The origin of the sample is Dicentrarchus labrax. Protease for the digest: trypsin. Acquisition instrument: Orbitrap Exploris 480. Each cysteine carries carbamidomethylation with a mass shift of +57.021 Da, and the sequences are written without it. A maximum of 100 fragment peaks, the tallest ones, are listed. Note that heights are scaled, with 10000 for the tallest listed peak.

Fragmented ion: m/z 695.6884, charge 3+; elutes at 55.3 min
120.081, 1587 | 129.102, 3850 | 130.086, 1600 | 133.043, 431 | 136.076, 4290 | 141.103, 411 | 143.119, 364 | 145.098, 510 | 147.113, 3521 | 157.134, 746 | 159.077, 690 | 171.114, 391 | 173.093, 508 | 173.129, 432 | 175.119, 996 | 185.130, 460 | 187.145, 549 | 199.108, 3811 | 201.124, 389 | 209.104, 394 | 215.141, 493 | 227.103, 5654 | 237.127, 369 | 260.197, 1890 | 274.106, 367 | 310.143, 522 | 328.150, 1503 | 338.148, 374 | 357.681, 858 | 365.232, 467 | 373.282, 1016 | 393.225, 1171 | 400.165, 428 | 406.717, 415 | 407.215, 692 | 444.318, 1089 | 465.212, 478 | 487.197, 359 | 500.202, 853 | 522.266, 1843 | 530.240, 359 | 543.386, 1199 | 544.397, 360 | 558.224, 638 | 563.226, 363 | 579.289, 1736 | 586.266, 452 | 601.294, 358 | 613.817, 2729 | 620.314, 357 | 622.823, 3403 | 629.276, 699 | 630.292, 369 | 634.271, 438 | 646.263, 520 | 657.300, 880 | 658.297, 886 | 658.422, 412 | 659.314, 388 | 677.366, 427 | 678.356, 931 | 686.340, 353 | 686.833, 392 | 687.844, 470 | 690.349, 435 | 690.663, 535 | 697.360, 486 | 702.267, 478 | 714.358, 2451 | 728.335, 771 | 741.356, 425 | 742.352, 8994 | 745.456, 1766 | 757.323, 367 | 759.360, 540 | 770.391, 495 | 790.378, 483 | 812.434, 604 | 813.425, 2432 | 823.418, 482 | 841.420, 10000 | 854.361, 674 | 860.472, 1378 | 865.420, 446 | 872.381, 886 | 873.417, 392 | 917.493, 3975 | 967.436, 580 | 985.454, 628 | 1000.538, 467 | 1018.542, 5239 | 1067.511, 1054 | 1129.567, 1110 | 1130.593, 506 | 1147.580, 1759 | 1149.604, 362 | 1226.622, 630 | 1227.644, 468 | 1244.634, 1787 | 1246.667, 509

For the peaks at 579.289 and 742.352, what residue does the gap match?
Gap of 163.063 observed, consistent with residue mass 163.063 for tyrosine (Y).

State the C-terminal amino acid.
It is lysine (K).

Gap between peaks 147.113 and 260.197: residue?
Between the peaks lies a gap of 113.084, matching leucine or isoleucine (L/I), for which the residue mass is 113.084.

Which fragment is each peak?
147.113: y1 +K
260.197: y2 +L
373.282: y3 +L
187.145: y3 2+
444.318: y4 +A
543.386: y5 +V
658.422: y6 +D
860.472: y8 +DS
917.493: y9 +G
1018.542: y10 +T
1147.580: y11 +E
1244.634: y12 +P
622.823: y12 2+
185.130: b2 +AI
393.225: b4 +AH
522.266: b5 +E
579.289: b6 +G
742.352: b7 +Y
841.420: b8 +V
1067.511: b10 +PE
129.102: y1-H2O
130.086: y1-NH3
1000.538: y10-H2O
1129.567: y11-H2O
1226.622: y12-H2O
613.817: y12-H2O 2+
823.418: b8-H2O
157.134: a2
365.232: a4
714.358: a7
813.425: a8
143.119: int. VA-CO
159.077: int. TG
171.114: int. VA
199.108: int. PE-CO
209.104: int. AH
227.103: int. PE
274.106: int. TGD
328.150: int. PET
338.148: int. AHE
487.197: int. HEGY
500.202: int. PETGD
136.076: imm Y

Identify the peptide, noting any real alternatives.
AIAHEGYVPETGDSDVALLK [99%]